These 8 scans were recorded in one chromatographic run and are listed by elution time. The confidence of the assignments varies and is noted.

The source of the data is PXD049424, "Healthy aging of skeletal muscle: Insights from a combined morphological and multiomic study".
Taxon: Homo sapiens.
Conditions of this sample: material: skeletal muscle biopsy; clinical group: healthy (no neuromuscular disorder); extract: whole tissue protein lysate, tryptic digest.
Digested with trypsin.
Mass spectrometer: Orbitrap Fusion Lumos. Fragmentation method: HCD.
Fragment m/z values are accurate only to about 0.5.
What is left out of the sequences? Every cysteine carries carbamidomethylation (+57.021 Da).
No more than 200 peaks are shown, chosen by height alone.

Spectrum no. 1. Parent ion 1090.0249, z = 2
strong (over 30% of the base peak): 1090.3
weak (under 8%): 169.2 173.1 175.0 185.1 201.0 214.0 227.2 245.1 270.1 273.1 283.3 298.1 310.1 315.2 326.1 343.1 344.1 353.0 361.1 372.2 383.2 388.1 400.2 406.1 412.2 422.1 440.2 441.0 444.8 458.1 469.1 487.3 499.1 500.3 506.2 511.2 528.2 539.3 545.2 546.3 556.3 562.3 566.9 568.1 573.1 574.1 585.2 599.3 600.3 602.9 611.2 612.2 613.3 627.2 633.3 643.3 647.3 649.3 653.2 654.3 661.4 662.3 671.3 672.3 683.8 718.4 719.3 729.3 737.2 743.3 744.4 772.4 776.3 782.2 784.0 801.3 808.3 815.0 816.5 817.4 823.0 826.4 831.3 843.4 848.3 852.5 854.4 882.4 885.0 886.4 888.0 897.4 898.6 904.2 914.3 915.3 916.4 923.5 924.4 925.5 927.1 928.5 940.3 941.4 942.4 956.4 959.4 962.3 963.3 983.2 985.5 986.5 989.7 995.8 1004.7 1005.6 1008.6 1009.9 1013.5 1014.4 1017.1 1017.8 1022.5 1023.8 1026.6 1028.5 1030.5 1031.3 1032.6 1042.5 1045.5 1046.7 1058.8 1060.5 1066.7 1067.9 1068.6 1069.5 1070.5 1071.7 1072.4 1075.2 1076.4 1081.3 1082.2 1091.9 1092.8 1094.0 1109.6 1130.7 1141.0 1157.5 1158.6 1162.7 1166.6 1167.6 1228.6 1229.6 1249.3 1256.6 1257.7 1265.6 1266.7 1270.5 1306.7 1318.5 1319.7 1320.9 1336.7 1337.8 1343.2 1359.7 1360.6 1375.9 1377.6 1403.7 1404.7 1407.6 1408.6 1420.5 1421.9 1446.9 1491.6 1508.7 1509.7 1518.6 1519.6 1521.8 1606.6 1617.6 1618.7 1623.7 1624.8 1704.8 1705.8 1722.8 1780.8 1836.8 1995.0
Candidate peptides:
  [+27.9949]-RGTGGVDTAAVGSVFDVSNADR, probability 0.90
Observed mass: 2178.035 Da
Fragment ions:
175.0,y1
361.1,y3
562.3,y5
661.4,y6
776.3,y7
923.5,y8
1022.5,y9
1109.6,y10
1166.6,y11
1265.6,y12
1336.7,y13
1407.6,y14
1508.7,y15
1623.7,y16
1722.8,y17
1836.8,y19
1995.0,y21
185.1,b1
400.2,b4
556.3,b6
671.3,b7
772.4,b8
843.4,b9
1013.5,b11
1157.5,b13
1256.6,b14
1403.7,b15
1518.6,b16
273.1,y2-NH3
344.1,y3-NH3
545.2,y5-NH3
326.1,b3-NH3
383.2,b4-NH3
440.2,b5-NH3
539.3,b6-NH3
654.3,b7-NH3
826.4,b9-NH3
897.4,b10-NH3
315.2,a3
372.2,a4
886.4,a10
1081.3,parent-H2O++
441.0,b5-NH3 M+1
662.3,y6 M+1
672.3,b7 M+1
898.6,b10-NH3 M+1
924.4,y8 M+1
1014.4,b11 M+1
1167.6,y11 M+1
1257.7,b14 M+1
1266.7,y12 M+1
1337.8,y13 M+1
1404.7,b15 M+1
1408.6,y14 M+1
1509.7,y15 M+1
1519.6,b16 M+1
1624.8,y16 M+1

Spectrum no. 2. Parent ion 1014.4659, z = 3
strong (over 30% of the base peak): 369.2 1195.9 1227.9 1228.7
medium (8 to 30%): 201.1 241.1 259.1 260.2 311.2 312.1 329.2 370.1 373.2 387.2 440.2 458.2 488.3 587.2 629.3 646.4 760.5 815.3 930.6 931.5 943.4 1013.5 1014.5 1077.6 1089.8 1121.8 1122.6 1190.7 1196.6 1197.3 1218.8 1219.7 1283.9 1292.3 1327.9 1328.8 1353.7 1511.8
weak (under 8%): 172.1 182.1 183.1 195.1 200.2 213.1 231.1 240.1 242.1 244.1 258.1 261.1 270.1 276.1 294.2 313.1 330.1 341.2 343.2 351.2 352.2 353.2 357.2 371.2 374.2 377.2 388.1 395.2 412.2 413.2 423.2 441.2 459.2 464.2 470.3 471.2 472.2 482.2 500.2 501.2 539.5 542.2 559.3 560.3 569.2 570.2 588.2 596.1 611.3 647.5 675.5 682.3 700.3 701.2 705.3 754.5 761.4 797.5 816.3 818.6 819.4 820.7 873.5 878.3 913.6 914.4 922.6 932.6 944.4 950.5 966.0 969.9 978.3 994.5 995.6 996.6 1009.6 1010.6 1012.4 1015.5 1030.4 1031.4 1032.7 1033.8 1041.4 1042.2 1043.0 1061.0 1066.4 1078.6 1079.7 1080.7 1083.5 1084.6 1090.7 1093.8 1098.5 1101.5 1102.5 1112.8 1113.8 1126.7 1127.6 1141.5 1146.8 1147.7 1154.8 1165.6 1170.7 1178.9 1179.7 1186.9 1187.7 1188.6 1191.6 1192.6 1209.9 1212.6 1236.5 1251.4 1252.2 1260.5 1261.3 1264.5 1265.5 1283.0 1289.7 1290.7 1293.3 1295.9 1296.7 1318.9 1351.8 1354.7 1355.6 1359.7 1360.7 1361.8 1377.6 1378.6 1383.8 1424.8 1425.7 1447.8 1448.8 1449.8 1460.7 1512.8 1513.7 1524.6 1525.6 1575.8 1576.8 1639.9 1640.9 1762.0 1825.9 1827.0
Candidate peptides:
  EEQAEPDGTEEADKSAYLM[+15.9949]GLN[+0.9840]SADLLK, probability 0.40
  EEQAEPDGTEEADKSAYLM[+15.9949]GLNSADLLK with an M+1 precursor, probability 0.15
Observed mass: 3040.376 Da
Fragment ions (best match):
260.2,y2
373.2,y3
488.3,y4
559.3,y5
646.4,y6
931.5,y9
1640.9,y15
1121.8,y21++
1227.9,y23++
1327.9,y25++
259.1,b2
387.2,b3
458.2,b4
587.2,b5
629.3,y6-NH3
241.1,b2-H2O
369.2,b3-H2O
440.2,b4-H2O
569.2,b5-H2O
231.1,a2
374.2,y3 M+1
388.1,b3 M+1
459.2,b4 M+1
560.3,y5 M+1
588.2,b5 M+1
647.5,y6 M+1
932.6,y9 M+1

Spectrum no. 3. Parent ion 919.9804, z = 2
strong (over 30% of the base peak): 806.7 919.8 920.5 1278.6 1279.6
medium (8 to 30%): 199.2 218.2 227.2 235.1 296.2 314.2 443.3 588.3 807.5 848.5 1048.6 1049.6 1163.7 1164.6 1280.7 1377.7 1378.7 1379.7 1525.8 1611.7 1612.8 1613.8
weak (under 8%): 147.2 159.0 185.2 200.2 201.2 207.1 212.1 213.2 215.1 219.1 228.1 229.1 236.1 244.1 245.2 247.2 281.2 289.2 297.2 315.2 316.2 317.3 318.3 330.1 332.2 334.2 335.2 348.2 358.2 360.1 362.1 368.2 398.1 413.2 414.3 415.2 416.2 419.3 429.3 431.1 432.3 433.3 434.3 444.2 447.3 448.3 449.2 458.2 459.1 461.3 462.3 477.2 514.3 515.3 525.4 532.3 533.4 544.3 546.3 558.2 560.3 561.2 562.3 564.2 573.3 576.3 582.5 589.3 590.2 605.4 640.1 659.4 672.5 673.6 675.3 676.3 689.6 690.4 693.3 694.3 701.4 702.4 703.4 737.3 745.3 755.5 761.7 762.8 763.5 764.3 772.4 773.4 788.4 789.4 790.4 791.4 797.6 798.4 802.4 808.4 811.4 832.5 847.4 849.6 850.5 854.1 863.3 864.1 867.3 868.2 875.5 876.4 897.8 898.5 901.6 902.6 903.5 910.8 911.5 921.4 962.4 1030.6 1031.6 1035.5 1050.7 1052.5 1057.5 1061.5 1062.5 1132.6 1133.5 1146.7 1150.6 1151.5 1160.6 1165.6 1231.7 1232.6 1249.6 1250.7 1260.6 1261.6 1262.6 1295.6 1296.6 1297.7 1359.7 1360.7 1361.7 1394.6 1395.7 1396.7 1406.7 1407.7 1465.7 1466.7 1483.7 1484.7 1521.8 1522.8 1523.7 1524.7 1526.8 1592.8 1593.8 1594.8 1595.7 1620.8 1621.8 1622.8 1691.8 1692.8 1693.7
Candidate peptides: unidentified
Observed mass: 1837.946 Da

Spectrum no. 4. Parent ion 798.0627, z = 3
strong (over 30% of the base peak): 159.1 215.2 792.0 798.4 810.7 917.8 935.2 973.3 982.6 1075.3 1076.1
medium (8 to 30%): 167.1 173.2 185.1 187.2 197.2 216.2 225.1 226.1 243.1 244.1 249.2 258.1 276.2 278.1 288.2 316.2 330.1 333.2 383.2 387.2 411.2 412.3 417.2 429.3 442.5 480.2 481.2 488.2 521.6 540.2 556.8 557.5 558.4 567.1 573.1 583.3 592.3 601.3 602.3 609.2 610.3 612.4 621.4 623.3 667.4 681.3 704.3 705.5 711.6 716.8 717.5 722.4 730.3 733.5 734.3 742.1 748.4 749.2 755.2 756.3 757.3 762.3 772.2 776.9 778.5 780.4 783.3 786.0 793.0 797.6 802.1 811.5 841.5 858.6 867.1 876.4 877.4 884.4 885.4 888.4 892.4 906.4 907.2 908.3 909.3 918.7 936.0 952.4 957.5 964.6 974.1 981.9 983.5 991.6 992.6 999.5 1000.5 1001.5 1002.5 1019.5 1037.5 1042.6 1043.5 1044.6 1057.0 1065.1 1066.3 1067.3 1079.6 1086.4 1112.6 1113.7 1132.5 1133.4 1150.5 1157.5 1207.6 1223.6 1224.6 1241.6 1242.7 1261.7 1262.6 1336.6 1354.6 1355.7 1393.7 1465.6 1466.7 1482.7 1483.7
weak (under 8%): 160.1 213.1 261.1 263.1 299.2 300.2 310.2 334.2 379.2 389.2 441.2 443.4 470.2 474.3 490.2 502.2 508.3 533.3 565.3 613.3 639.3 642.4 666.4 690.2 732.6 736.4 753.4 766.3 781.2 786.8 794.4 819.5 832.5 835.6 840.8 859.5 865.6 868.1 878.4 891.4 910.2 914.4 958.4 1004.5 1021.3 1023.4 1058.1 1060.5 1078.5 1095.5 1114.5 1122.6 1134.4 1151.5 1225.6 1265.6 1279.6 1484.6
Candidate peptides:
  ELWETLHQLEIDKFEFGEK with an M+1 precursor, probability 0.85
Observed mass: 2391.166 Da (M+1 peak)
Fragment ions:
276.2,y2
333.2,y3
480.2,y4
609.2,y5
756.3,y6
884.4,y7
999.5,y8
1112.6,y9
556.8,y9++
1241.6,y10
621.4,y10++
1354.6,y11
1482.7,y12
742.1,y12++
810.7,y13++
867.1,y14++
917.8,y15++
981.9,y16++
1075.3,y17++
243.1,b2
429.3,b3
772.2,b6
1037.5,b8
1150.5,b9
1279.6,b10
225.1,b2-H2O
411.2,b3-H2O
1019.5,b8-H2O
215.2,a2
792.0,parent-H2O+++
159.1,W immonium
610.3,y5 M+1
757.3,y6 M+1
885.4,y7 M+1
1000.5,y8 M+1
1113.7,y9 M+1
1151.5,b9 M+1
1242.7,y10 M+1
1355.7,y11 M+1
1483.7,y12 M+1

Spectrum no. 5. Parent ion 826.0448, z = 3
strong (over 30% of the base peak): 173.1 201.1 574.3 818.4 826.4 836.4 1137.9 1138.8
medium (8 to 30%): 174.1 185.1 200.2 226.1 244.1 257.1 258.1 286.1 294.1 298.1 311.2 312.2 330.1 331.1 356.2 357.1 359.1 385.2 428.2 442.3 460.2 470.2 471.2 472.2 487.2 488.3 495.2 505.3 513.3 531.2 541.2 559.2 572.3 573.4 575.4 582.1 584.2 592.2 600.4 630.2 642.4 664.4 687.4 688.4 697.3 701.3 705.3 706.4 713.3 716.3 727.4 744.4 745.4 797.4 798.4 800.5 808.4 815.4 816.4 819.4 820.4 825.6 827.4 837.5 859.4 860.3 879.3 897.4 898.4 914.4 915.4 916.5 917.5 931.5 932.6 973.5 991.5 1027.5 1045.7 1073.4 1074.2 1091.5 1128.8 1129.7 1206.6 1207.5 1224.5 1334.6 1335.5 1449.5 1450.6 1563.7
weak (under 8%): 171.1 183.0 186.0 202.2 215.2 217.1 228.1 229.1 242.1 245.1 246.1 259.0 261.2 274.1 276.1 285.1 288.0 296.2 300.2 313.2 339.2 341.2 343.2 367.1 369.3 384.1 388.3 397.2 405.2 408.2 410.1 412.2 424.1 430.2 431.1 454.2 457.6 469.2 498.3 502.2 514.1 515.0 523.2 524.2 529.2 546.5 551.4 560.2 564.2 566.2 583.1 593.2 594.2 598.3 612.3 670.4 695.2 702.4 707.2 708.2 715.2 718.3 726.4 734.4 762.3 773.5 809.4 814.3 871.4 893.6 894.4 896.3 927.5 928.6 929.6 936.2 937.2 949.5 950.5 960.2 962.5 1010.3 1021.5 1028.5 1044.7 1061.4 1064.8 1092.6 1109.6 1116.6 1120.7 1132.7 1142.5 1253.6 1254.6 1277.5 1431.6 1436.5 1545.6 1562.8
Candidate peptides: none found
Observed mass: 2475.113 Da

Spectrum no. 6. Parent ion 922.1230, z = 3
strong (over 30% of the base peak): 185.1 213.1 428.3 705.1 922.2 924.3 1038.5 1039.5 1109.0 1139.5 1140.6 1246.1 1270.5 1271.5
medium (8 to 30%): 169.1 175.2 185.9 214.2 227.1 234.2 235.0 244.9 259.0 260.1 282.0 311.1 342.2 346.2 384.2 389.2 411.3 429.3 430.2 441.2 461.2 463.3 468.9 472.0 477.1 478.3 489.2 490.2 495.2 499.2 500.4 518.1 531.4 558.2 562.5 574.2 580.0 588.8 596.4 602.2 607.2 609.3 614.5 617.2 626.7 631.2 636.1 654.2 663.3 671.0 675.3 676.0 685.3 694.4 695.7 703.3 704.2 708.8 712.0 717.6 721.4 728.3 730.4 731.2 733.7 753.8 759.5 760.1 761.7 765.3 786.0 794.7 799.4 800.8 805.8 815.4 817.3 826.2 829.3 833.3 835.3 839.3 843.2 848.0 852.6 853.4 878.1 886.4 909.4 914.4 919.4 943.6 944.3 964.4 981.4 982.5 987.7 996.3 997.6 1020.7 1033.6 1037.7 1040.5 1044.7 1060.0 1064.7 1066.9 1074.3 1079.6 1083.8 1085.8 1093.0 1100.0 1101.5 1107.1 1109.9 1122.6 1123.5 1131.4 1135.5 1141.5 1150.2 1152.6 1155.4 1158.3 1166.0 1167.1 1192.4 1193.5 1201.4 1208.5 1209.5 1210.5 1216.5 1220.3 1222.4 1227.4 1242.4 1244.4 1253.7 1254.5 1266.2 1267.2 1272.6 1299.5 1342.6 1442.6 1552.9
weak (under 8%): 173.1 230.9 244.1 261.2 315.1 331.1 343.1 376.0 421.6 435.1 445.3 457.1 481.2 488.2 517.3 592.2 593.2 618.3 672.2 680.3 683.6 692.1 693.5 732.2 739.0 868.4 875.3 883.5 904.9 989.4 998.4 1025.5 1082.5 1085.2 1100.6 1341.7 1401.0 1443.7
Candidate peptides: no peptide assigned
Observed mass: 2763.347 Da

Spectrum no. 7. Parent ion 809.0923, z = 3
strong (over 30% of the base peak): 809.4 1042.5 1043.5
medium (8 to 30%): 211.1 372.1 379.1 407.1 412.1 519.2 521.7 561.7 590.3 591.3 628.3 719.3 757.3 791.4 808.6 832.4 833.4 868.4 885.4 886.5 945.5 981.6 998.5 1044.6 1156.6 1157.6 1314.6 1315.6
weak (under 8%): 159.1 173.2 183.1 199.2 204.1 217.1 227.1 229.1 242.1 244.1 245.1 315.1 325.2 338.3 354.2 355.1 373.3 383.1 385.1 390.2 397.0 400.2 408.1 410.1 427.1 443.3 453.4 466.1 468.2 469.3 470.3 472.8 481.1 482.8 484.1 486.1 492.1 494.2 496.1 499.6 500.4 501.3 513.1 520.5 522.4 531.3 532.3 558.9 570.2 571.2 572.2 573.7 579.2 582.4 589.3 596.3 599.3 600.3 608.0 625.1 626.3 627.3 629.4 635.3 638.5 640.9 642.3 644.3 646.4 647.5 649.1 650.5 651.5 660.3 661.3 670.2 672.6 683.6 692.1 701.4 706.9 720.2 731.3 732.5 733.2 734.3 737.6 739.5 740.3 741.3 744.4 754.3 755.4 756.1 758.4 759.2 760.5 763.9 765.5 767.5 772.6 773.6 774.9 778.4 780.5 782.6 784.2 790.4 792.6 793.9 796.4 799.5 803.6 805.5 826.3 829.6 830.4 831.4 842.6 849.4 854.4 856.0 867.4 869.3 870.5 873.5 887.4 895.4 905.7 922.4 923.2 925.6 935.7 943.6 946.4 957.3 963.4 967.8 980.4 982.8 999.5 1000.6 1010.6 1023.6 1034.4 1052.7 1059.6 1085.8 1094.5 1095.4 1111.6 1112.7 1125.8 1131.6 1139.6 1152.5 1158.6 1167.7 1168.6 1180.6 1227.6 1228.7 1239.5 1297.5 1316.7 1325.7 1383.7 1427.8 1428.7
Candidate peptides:
  IQGTLEDQIISANPLLEAFGN[-17.0265]AK, probability 0.70
Observed mass: 2424.255 Da
Fragment ions:
315.1,y3
372.1,y4
519.2,y5
590.3,y6
719.3,y7
832.4,y8
945.5,y9
1042.5,y10
521.7,y10++
1227.6,y12
1314.6,y13
1427.8,y14
242.1,b2
400.2,b4
642.3,b6
757.3,b7
885.4,b8
998.5,b9
1111.6,b10
1383.7,b13
572.2,y6-H2O
740.3,b7-NH3
867.4,b8-H2O
868.4,b8-NH3
1156.6,y11 or y22++
591.3,y6 M+1
720.2,y7 M+1
741.3,b7-NH3 M+1
833.4,y8 M+1
869.3,b8-NH3 M+1
886.5,b8 M+1
946.4,y9 M+1
999.5,b9 M+1
1043.5,y10 M+1
1112.7,b10 M+1
1315.6,y13 M+1
1428.7,y14 M+1

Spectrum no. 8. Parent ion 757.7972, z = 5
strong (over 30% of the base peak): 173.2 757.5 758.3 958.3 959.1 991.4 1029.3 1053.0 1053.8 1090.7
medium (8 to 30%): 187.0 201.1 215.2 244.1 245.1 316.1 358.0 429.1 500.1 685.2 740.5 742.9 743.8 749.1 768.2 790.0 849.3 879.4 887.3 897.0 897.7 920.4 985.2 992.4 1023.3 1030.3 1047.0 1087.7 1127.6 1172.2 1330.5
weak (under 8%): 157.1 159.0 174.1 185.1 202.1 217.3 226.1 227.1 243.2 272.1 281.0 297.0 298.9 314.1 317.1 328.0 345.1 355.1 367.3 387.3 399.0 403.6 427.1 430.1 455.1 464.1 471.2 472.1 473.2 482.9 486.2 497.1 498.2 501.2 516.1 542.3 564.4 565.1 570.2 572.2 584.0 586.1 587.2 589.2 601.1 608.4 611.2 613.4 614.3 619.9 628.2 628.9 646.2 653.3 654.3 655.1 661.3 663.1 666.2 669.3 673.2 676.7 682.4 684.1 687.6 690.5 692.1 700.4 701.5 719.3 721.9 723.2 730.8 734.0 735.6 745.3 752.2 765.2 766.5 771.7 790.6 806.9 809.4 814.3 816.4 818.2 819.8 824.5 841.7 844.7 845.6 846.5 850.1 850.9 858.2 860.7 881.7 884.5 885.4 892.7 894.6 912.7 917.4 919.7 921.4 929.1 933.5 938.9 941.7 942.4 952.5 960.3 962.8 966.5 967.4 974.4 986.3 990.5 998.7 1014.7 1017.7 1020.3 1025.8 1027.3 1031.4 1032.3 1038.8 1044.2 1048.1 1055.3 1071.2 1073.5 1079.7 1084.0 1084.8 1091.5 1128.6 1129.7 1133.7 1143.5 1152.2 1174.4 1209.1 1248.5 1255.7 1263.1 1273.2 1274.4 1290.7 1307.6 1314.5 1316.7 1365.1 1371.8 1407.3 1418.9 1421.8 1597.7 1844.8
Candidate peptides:
  SLADELALVDVLEDKLKGEMMDLQHGSLFLQTPK with an M+1 precursor, probability 0.80
  SLADELALVDVLEDKLKGEMMDLQ[+0.9840]HGSLFLQTPK, probability 0.10
Observed mass: 3783.950 Da (M+1 peak)
Fragment ions (best match):
244.1,y2
345.1,y3
846.5,y7
933.5,y8
990.5,y9
1127.6,y10
1255.7,y11
849.3,y22+++
958.3,y25+++
991.4,y26+++
1029.3,y27+++
1053.0,y28+++
1090.7,y29+++
201.1,b2
272.1,b3
387.3,b4
516.1,b5
700.4,b7
173.2,a2 or y3++
685.2,y12++ or b13++
742.9,y13++ or b14++
768.2,y20+++ or b21+++
1128.6,y10 M+1